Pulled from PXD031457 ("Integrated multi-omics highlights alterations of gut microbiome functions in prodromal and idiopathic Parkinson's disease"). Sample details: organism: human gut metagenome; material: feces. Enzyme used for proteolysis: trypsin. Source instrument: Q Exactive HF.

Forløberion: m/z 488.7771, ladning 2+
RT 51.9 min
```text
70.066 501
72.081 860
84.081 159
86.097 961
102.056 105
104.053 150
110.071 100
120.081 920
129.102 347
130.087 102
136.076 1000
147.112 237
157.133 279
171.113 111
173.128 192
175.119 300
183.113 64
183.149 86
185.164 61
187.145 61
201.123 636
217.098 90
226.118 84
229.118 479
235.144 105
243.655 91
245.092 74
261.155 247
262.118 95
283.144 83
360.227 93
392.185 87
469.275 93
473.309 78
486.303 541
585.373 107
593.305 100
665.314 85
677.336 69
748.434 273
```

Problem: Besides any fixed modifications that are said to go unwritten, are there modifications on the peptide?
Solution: Modifications to report: none.

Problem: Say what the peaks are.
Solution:
175.119	y1
486.303	y4
243.655	y4(2+)
585.373	y5
748.434	y6
229.118	b2
392.185	b3
469.275	y4-17
235.144	y4-17(2+)
201.123	a2
70.066	imm(P)
72.081	imm(V)
86.097	imm(L/I)
102.056	imm(E)
136.076	imm(Y)

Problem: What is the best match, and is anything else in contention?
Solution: VEYVPITR
Confidence: probable, 95%
Could also be: none close

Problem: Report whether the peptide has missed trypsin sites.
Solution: None.

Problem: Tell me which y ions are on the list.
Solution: y1, y4, y5 and y6.

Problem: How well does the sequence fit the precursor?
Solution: From the calculated m/z, 488.7767, an error of +0.7 ppm follows.